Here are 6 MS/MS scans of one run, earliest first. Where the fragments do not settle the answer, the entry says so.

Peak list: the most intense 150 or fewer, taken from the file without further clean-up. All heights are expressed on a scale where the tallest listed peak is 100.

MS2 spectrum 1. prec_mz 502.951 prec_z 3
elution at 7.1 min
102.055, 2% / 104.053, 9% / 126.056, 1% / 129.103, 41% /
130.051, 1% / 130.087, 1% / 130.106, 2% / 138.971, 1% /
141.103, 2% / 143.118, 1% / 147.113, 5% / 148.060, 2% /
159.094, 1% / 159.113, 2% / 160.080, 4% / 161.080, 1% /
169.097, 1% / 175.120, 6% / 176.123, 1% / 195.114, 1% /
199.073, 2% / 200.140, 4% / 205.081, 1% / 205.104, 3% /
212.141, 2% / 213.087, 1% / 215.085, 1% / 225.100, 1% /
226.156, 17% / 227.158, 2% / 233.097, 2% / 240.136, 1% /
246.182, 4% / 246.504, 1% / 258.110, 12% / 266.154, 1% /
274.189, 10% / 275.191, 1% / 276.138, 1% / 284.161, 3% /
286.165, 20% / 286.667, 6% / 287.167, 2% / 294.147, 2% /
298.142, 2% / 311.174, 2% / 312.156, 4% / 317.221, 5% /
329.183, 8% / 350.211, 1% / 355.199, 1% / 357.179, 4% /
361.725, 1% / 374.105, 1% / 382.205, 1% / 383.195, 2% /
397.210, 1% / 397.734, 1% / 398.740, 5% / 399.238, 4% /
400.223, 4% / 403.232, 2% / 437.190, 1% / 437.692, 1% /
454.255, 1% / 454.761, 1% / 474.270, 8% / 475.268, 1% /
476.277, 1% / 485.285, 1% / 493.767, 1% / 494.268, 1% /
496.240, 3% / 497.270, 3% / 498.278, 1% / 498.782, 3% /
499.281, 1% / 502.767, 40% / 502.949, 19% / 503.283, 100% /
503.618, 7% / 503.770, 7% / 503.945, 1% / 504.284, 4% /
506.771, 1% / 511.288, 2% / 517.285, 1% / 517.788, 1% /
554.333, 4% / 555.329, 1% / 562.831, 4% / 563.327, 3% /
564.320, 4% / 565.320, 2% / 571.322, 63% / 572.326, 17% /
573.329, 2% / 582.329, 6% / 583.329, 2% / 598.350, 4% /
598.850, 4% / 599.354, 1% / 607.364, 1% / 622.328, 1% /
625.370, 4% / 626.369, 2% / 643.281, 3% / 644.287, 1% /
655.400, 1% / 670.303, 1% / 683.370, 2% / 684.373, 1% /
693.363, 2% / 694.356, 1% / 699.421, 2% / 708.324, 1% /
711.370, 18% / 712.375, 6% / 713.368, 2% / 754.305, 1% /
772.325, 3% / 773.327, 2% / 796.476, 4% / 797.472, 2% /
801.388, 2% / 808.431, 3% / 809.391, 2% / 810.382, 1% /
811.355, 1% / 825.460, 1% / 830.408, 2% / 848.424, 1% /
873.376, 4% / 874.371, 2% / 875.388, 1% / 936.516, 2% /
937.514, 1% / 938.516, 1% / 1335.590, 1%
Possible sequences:
* ES[Dehydrated]IAKAEPKPAEVR - 0.60
* E[Dehydrated]SIAKAEPKPAEVR - 0.30
Protein: Beta-defensin antibiotic antimicrobial defensin beta signal defensin bd-32 defb-32 (DEACI_2519, A0A8S0W8J0)
Peaks accounted for (first sequence): 175.120 [y1], 274.189 [y2], 403.232 [y3], 474.270 [y4], 571.322 [y5], 286.165 [y5^2], 699.421 [y6], 350.211 [y6^2], 796.476 [y7], 398.740 [y7^2], 498.782 [y9^2], 562.831 [y10^2], 598.350 [y11^2], 199.073 [b2], 312.156 [b3], 383.195 [b4], 511.288 [b5], 582.329 [b6], 711.370 [b7], 808.431 [b8], 936.516 [b9], 517.285 [b10^2], 454.255 [y8-18^2], 294.147 [b3-18], 494.268 [b5-17], 564.320 [b6-18], 693.363 [b7-18], 102.055 [a1], 284.161 [a3], 355.199 [a4], 554.333 [a6], 497.270 [precursor-17^3], 502.949 [precursor^3], 141.103 [internal PA-28], 169.097 [internal PA], 200.140 [internal AK], 226.156 [internal PK], 298.142 [internal AEP], 311.174 [internal KAE-18], 329.183 [internal KAE], 397.210 [internal PAEV], 400.223 [internal AKAE], 176.123 [y1 M+1], 227.158 [internal PK M+1], 275.191 [y2 M+1], 286.667 [y5^2 M+1], 287.167 [y5^2 M+2], 454.761 [y8-18^2 M+1], 499.281 [y9^2 M+1], 517.788 [b10^2 M+1], 563.327 [y10^2 M+1], 565.320 [b6-18 M+1], 572.326 [y5 M+1], 573.329 [y5 M+2], 583.329 [b6 M+1], 598.850 [y11^2 M+1], 599.354 [y11^2 M+2], 712.375 [b7 M+1], 937.514 [b9 M+1], 938.516 [b9 M+2]

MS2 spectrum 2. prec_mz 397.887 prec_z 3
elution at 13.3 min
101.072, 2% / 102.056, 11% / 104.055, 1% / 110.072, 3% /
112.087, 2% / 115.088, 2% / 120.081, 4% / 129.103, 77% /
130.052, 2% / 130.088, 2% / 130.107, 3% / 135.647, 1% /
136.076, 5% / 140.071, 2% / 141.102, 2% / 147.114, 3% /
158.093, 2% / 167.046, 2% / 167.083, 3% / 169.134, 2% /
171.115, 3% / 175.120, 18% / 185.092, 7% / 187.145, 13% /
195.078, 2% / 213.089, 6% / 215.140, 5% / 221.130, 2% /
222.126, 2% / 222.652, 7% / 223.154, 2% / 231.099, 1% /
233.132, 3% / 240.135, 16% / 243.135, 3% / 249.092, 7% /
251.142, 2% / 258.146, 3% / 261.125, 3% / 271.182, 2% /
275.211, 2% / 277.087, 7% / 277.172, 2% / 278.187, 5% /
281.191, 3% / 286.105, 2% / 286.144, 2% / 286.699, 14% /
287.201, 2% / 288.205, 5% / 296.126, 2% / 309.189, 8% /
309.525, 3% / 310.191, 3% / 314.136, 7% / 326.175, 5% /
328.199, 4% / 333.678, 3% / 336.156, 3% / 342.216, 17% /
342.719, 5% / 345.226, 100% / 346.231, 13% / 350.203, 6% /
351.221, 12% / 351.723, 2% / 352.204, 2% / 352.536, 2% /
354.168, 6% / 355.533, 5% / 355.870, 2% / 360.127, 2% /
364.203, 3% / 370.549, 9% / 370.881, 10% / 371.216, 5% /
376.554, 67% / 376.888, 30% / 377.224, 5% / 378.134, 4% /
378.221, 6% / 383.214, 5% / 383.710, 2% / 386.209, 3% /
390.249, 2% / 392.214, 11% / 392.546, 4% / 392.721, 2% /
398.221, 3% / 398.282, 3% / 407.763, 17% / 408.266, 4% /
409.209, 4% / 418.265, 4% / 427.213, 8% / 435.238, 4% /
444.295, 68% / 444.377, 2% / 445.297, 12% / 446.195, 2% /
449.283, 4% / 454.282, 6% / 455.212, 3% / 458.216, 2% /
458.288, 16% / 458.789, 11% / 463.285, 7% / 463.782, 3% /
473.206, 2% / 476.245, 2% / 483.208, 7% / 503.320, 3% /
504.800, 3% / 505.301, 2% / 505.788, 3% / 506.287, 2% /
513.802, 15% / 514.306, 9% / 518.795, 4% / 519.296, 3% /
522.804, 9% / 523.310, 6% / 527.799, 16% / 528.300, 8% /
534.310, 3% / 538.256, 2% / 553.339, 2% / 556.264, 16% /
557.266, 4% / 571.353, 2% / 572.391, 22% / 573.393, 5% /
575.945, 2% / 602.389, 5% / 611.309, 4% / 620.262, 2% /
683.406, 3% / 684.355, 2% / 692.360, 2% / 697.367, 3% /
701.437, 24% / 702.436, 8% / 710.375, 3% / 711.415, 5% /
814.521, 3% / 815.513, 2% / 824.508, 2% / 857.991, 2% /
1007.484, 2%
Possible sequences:
* M[Oxidation]ETLEKVGLR - 0.99
Calculated mass: 1190.6329 Da
Cleavages seen: 9 of 9
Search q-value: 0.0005
Protein: Ornithine carbamoyltransferase (DEACI_0504, A0A8S0WEM8)
Location: 3-12
Peptide ends: one end was not made by the enzyme
Residues the ladder does not order: none
Peaks accounted for: 175.120 [y1], 288.205 [y2], 345.226 [y3], 444.295 [y4], 222.652 [y4^2], 572.391 [y5], 286.699 [y5^2], 701.437 [y6], 351.221 [y6^2], 814.521 [y7], 407.763 [y7^2], 458.288 [y8^2], 522.804 [y9^2], 277.087 [b2], 378.134 [b3], 620.262 [b5], 158.093 [y1-17], 328.199 [y3-17], 278.187 [y5-17^2], 342.216 [y6-18^2], 449.283 [y8-18^2], 513.802 [y9-18^2], 213.089 [b2-64], 314.136 [b3-64], 360.127 [b3-18], 473.206 [b4-18], 556.264 [b5-64], 684.355 [b6-64], 249.092 [a2], 376.554 [precursor-64^3], 392.214 [precursor-17^3], 171.115 [internal GL], 187.145 [internal TL-28], 215.140 [internal TL], 231.099 [internal ET], 240.135 [internal EK-18], 243.135 [internal LE], 258.146 [internal EK], 398.282 [internal KVGL], 102.056 [imm. E], 104.055 [imm. M], 112.087 [imm. R-17], 223.154 [y4^2 M+1], 287.201 [y5^2 M+1], 342.719 [y6-18^2 M+1], 346.231 [y3 M+1], 351.723 [y6^2 M+1], 376.888 [precursor-64^3 M+1], 377.224 [precursor-64^3 M+2], 392.546 [precursor-17^3 M+1], 408.266 [y7^2 M+1], 445.297 [y4 M+1], 458.789 [y8^2 M+1], 514.306 [y9-18^2 M+1], 523.310 [y9^2 M+1], 557.266 [b5-64 M+1], 573.393 [y5 M+1], 702.436 [y6 M+1]

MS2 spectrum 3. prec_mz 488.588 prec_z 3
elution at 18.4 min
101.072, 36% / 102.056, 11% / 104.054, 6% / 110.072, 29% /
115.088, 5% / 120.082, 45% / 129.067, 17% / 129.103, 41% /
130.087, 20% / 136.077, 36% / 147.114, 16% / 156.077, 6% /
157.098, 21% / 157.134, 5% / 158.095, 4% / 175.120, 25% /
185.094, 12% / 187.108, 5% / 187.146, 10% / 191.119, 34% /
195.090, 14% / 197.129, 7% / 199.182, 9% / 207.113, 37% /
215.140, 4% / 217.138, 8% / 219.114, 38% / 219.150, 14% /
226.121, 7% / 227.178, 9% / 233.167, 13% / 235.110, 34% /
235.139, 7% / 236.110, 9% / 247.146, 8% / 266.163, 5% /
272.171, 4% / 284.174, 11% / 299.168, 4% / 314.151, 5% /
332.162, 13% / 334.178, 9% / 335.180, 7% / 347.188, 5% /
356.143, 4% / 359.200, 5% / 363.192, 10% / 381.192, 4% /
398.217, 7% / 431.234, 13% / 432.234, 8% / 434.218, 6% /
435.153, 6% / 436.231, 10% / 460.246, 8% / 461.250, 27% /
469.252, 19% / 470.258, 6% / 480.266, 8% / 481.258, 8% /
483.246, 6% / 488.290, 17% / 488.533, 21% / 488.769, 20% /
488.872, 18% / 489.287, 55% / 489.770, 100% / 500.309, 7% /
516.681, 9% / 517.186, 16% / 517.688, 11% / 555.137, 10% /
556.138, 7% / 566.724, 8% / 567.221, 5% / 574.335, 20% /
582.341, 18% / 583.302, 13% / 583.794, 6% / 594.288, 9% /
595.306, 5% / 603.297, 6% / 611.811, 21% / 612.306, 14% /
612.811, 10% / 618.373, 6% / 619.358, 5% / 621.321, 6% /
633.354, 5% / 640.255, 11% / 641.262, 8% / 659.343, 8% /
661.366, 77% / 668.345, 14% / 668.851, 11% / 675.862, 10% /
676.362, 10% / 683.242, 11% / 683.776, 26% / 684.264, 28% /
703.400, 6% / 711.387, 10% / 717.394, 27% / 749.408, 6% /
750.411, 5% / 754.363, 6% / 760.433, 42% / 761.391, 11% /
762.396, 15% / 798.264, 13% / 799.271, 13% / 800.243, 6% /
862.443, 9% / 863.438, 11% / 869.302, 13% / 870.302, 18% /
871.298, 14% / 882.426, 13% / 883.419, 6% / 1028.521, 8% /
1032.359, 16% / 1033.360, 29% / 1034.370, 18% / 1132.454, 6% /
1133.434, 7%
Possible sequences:
* GALGHW[Dioxidation]VEIANHK - 0.90
Calculated mass: 1462.7317 Da
Cleavages seen: 10 of 12
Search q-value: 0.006
Protein: Ferredoxin hydrogenase (DEACI_0833, A0A8S0WWC6)
Location: 432-444
Residues the ladder does not order: G1-A2, W6-V7
Peaks accounted for: 147.114 [y1], 284.174 [y2], 398.217 [y3], 469.252 [y4], 582.341 [y5], 711.387 [y6], 1028.521 [y8], 583.302 [y9^2], 611.811 [y10^2], 668.345 [y11^2], 129.067 [b2], 299.168 [b4], 436.231 [b5], 882.426 [b8], 129.103 [y1-18], 130.087 [y1-17], 266.163 [y2-18], 381.192 [y3-17], 347.188 [y6-18^2], 603.297 [y10-17^2], 659.343 [y11-18^2], 101.072 [a2], 102.056 [imm. E], 110.072 [imm. H], 470.258 [y4 M+1], 668.851 [y11^2 M+1]

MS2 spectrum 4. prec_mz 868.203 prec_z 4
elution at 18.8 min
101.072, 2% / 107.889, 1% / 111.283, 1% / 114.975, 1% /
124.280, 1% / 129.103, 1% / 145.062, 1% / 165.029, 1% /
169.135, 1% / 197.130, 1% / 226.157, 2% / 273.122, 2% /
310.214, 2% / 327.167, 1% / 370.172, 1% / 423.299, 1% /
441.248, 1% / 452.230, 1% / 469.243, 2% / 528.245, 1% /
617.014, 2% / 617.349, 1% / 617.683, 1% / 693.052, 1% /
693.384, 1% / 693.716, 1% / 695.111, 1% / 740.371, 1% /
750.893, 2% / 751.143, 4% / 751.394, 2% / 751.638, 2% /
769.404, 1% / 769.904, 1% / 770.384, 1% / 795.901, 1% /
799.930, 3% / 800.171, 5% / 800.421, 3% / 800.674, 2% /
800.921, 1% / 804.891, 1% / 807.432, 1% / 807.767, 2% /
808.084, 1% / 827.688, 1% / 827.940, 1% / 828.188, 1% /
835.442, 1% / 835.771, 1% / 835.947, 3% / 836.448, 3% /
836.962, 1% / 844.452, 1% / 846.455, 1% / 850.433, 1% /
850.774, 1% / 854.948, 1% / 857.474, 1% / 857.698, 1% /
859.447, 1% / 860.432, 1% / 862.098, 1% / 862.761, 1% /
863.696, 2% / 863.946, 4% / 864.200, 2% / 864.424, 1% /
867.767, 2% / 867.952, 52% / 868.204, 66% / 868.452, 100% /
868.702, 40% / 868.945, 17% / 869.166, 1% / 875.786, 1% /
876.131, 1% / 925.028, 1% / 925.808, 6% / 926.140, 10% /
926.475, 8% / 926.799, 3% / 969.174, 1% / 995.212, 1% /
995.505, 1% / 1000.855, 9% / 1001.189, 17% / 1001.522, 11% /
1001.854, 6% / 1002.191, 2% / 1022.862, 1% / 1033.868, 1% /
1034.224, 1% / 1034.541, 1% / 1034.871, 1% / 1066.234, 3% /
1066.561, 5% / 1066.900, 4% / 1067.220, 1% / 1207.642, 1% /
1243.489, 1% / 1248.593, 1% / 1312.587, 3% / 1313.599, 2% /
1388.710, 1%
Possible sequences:
* SGQPVPKPEEPMDLDATQVHRGVRPLTETAGR via the M+1 peak - 0.70
Peaks accounted for: 844.452 [y8], 925.028 [y17^2], 617.014 [y17^3], 693.052 [y19^3], 807.432 [y22^3], 850.433 [y23^3], 925.808 [y25^3], 1000.855 [y27^3], 1033.868 [y28^3], 1066.234 [y29^3], 799.930 [y29^4], 145.062 [b2], 273.122 [b3], 370.172 [b4], 469.243 [b5], 875.786 [b24^3], 452.230 [b9-17^2], 441.248 [a5], 863.696 [precursor-17^4], 867.952 [precursor^4], 101.072 [imm. Q], 617.349 [y17^3 M+1], 617.683 [y17^3 M+2], 693.384 [y19^3 M+1], 693.716 [y19^3 M+2], 807.767 [y22^3 M+1], 850.774 [y23^3 M+1], 863.946 [precursor-17^4 M+1], 864.200 [precursor-17^4 M+2], 868.204 [precursor^4 M+1], 868.452 [precursor^4 M+2], 868.702 [precursor^4 M+3], 926.140 [y25^3 M+1], 926.475 [y25^3 M+2], 1001.189 [y27^3 M+1], 1001.522 [y27^3 M+2], 1001.854 [y27^3 M+3], 1066.561 [y29^3 M+1], 1066.900 [y29^3 M+2]

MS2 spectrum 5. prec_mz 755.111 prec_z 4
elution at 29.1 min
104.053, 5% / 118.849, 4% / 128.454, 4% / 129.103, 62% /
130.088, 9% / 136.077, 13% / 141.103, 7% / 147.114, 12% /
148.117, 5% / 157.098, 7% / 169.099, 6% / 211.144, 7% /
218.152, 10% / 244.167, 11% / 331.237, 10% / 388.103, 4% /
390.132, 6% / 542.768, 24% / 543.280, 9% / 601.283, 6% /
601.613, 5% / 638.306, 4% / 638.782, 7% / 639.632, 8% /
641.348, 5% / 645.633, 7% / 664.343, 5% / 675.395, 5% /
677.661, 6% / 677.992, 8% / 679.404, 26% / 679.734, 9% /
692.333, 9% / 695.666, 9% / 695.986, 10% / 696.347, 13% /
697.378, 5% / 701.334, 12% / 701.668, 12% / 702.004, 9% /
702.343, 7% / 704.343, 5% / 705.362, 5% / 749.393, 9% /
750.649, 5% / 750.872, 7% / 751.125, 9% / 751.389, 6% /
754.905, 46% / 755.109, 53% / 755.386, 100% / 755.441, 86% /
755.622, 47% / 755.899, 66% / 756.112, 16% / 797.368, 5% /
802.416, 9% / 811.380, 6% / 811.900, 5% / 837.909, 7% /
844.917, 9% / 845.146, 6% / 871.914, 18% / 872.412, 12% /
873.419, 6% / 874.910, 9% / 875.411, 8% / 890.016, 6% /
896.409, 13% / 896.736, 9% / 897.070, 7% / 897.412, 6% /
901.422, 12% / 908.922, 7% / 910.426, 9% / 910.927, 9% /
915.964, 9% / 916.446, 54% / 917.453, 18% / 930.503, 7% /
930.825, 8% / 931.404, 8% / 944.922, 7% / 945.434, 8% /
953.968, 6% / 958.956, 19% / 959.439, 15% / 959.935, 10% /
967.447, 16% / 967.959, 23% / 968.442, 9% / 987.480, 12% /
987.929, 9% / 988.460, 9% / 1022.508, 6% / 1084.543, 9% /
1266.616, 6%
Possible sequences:
* GVEANEILPPNMPGYKANPAGYSYDLAK, carrying a calcium ion in place of two protons (+37.947 Da) at an undetermined site - 0.40
Peaks accounted for: 147.114 [y1], 218.152 [y2], 331.237 [y3], 696.347 [y6], 916.446 [y8], 987.480 [y9], 1084.543 [y10], 542.768 [y10^2], 157.098 [b2], 874.910 [b16^2], 910.426 [b17^2], 967.447 [b18^2], 130.088 [y1-17], 901.422 [b17-18^2], 129.103 [a2], 755.109 [precursor^4], 104.053 [imm. M], 136.077 [imm. Y], 875.411 [b16^2 M+1], 910.927 [b17^2 M+1], 917.453 [y8 M+1]

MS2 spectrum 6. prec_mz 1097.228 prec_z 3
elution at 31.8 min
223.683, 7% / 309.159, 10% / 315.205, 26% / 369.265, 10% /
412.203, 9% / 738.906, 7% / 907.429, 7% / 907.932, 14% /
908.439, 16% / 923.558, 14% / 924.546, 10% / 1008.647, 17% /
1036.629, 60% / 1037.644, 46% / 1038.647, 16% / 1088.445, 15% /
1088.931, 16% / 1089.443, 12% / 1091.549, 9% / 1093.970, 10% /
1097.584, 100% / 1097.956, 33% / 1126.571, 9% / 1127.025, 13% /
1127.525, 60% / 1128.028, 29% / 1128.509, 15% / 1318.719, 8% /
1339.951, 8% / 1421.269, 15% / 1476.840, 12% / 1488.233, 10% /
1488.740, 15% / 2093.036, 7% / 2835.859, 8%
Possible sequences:
* RIVPAWSILPPN[Deamidated]MPGYQENPSGYKYDPAK - 0.35
* RIVPAWSILPPNMPGYQENPSGYKYDPAK via the M+1 peak - 0.15
Peaks accounted for (first sequence): 315.205 [y3], 907.429 [y16^2], 1127.525 [y20^2], 369.265 [b3], 923.558 [b8], 1036.629 [b9], 1476.840 [b13], 738.906 [b13^2], 1488.233 [b26^2], 1008.647 [a9], 1091.549 [precursor-17^3], 907.932 [y16^2 M+1], 908.439 [y16^2 M+2], 1128.028 [y20^2 M+1], 1488.740 [b26^2 M+1]

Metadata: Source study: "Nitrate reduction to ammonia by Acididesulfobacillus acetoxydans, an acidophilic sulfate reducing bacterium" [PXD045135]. The origin of the sample is Acididesulfobacillus acetoxydans. The sample: strain: DSM 29876; material: cells; medium: anoxic basal medium with glycerol and yeast extract; time: mid-exponential phase; treatment: sulfate as electron acceptor (20 mM sulfate). Digestion: trypsin. Fragmentation by HCD; spectra measured on Orbitrap Exploris 480.